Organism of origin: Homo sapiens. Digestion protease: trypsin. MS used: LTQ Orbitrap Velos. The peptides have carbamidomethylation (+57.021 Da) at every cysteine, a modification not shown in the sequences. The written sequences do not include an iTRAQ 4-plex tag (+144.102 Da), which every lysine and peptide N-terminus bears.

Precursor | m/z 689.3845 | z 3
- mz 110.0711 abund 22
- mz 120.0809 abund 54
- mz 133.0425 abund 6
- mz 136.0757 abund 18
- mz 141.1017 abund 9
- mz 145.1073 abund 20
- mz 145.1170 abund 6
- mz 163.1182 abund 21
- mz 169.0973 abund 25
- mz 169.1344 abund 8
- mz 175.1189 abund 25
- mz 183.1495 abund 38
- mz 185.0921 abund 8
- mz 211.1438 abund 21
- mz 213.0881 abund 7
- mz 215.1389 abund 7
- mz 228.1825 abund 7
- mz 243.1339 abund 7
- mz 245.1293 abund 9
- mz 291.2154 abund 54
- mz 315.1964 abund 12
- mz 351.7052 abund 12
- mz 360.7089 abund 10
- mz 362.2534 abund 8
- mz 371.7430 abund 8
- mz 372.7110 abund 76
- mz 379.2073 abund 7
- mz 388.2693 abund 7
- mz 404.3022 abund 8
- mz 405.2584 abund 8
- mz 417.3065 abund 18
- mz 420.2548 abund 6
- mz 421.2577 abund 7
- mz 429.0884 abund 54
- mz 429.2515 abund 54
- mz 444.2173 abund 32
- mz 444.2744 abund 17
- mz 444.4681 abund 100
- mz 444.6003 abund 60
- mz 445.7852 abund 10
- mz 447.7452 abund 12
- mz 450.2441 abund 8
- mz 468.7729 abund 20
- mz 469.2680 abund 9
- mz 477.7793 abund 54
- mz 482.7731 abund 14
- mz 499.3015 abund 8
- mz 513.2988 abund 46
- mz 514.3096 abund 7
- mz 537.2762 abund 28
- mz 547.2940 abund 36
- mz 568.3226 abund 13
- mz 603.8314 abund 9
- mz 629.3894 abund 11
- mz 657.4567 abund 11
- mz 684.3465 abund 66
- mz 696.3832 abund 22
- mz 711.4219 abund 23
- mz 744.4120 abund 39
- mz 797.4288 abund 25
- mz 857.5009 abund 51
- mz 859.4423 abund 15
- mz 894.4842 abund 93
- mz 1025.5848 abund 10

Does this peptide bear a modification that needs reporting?
Nope.

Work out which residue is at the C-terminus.
R = arginine.

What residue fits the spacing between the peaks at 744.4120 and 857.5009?
Here the gap is 113.0889, a match for leucine or isoleucine (L/I) with its residue mass of 113.0841.

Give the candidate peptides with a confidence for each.
* KPDDLPAFPLFSAFGR (99%)

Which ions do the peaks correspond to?
894.4842 is y8 | 372.7110 is b4++ | 684.3465 is y6 | 477.7793 is b6++ | 429.2515 is b5++ | 120.0809 is imm F | 857.5009 is b5 | 513.2988 is b7++ | 744.4120 is b4 | 183.1495 is int. LP-CO | 537.2762 is y5 | 169.0973 is int. PA | 175.1189 is y1 | 797.4288 is y7 | 211.1438 is int. LP | 468.7729 is b6-H2O++ | 417.3065 is b1 | 447.7452 is y8++ | 315.1964 is b3++ | 629.3894 is b3 | 1025.5848 is b7 | 245.1293 is int. FP | 469.2680 is b6-NH3++ | 141.1017 is int. PA-CO | 450.2441 is y4 | 185.0921 is int. PD-CO | 379.2073 is y3 | 213.0881 is int. PD

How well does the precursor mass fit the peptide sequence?
The calculated m/z is 689.3820, so the error is +3.7 ppm.

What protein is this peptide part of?
Choline transporter-like protein 2 (SLC44A2, Q8IWA5), residues 481 to 496.

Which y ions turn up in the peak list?
y1, y3, y4, y5, y6, y7 and y8.

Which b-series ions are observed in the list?
b1, b3, b4, b5, b6 and b7.